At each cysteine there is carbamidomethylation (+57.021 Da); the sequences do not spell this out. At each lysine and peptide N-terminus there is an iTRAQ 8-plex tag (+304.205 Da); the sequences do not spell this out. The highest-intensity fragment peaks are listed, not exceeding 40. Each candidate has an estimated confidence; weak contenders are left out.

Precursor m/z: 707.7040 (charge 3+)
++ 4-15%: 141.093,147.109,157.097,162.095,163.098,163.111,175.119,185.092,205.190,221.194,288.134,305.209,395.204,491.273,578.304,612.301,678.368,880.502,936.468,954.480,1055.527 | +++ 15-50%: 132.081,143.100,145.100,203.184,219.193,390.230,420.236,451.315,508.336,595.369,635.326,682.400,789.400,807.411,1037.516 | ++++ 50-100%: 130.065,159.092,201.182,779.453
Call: DASGATFTWTPSSGK, probability 99%
PTMs: only the fixed ones
Molecular formula: C80[13C]14H145N23[15N]2O30
Bond coverage: 13 of 14
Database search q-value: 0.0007
Measured neutral mass: 2120.090 Da
Peak assignments:
| m/z | ion |
|---|---|
| 159.092 | W immonium |
| 779.453 | y5 |
| 420.236 | b1 |
| 789.400 | b6-H2O |
| 682.400 | y4 |
| 807.411 | b6 |
| 595.369 | y3 |
| 451.315 | y1 |
| 1037.516 | b8-H2O |
| 508.336 | y2 |
| 635.326 | b4 |
| 390.230 | y5(2+) |
| 305.209 | whole tag |
| 157.097 | int PS-CO |
| 491.273 | b2 |
| 1055.527 | b8 |
| 578.304 | b3 |
| 954.480 | b7 |
| 288.134 | int TW |
| 185.092 | int PS |
| 936.468 | b7-H2O |
| 880.502 | y6 |

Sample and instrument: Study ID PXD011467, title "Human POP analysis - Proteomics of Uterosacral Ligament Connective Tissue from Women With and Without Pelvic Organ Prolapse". The sample was prepared from Homo sapiens. Digest: trypsin. The measurements were made on Q Exactive.